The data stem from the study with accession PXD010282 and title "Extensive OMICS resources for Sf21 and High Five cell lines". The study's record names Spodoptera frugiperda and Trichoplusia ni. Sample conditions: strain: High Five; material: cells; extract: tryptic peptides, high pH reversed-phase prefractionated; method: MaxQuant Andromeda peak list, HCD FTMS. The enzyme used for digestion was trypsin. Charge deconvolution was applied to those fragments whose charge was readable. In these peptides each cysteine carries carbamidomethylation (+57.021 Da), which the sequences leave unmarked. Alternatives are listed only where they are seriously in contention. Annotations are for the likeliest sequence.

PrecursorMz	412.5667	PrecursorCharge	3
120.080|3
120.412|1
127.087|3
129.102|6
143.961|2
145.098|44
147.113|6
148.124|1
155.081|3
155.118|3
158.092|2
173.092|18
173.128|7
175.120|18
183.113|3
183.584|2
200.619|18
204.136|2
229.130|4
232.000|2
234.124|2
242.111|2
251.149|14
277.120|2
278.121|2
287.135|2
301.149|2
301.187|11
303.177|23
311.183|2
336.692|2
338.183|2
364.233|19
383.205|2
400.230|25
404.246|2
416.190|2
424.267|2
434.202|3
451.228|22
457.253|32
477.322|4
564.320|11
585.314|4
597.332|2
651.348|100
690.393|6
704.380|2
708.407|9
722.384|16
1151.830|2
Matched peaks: y1+ +R = 175.120, y3+ +GA = 303.177, y4+ +P = 400.230, y4++ = 200.619, y5+ +G = 457.253, y5++ = 229.130, y7+ +GA = 585.314, b2+ +LH = 251.149, b3+ +L = 364.233, b4+ +L = 477.322, b7+ +SSG = 708.407, y1-NH3+ = 158.092, y4-NH3+ = 383.205, b7-H2O+ = 690.393
Likeliest peptide: LHLLSSGAGPGAR
Confidence in the match: firm
Mass error: +0.0 ppm
Explained intensity: 37%
Backbone bonds with an ion: 9 of 12
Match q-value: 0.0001